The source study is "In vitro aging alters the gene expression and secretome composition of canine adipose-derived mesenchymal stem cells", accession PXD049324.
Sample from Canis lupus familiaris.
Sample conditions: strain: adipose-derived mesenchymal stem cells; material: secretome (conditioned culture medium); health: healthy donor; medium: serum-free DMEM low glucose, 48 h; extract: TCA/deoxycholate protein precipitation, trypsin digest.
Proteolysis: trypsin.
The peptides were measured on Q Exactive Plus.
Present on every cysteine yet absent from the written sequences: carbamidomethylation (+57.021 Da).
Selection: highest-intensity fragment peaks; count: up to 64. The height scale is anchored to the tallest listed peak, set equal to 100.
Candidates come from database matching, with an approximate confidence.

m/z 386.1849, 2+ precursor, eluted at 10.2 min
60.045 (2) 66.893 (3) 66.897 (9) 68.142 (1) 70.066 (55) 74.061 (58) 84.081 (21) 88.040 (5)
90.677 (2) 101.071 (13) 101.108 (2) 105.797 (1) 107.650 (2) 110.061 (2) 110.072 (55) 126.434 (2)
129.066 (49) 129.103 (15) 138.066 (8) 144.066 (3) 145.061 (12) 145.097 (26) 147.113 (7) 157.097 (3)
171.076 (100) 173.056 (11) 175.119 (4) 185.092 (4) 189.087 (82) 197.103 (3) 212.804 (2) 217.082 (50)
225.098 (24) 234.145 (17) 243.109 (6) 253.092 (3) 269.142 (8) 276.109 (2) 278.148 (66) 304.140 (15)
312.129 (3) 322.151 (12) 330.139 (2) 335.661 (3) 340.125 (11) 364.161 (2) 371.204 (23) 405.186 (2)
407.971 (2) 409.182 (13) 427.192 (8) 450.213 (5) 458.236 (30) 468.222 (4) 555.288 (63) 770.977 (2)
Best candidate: TDPSHSK
Conf.: 99%
Formula: C31H50N10O13; Intensity explained: 68%; Backbone bonds with an ion: 6 of 6; Measured neutral mass: 770.355 Da; Order taken from the database: none
Peak labels:
m/z 60.045: imm. S
m/z 70.066: imm. P
m/z 74.061: a1
m/z 84.081: imm. K-17
m/z 88.040: imm. D
m/z 101.108: imm. K
m/z 110.072: imm. H
m/z 129.103: y1-18
m/z 147.113: y1
m/z 157.097: int. PS-28
m/z 185.092: int. PS
m/z 189.087: a2
m/z 197.103: int. SH-28
m/z 217.082: b2
m/z 225.098: int. SH
m/z 234.145: y2
m/z 269.142: y5-18^2
m/z 278.148: y5^2
m/z 304.140: int. PSH-18
m/z 312.129: int. SHS
m/z 322.151: int. PSH
m/z 335.661: y6^2
m/z 371.204: y3
m/z 409.182: int. PSHS
m/z 458.236: y4
m/z 555.288: y5